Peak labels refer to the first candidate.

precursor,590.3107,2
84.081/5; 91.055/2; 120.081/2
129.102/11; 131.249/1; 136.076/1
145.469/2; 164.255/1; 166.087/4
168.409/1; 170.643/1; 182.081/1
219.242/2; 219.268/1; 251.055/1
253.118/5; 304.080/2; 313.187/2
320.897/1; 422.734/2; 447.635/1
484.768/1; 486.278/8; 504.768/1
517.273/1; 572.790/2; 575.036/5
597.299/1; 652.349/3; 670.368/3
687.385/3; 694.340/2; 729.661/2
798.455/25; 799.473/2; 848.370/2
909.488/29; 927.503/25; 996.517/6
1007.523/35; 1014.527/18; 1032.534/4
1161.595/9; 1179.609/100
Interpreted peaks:
166.087	y1
253.118	y2
597.299	y5
694.340	y6
486.278	b4
670.368	b6
798.455	b7
927.503	b8
1014.527	b9
652.349	b6-18
909.488	b8-18
996.517	b9-18
1179.609	prec
313.187	int PSK
84.081	Imm-K-17
120.081	Imm-F
Proposed peptides:
1. RSKNPSKESF - 99%
Mods: none
Precursor error: +2.1 ppm
Organism: Homo sapiens
Precursor neutral mass: 1178.607 Da

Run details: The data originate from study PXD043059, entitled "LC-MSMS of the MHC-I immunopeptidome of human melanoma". The sample under study is from Homo sapiens. Conditions of this sample: extract: MHC class I immunoprecipitated peptides. No enzymatic digestion preceded the measurement of these peptides. Instrument used: orbitrap.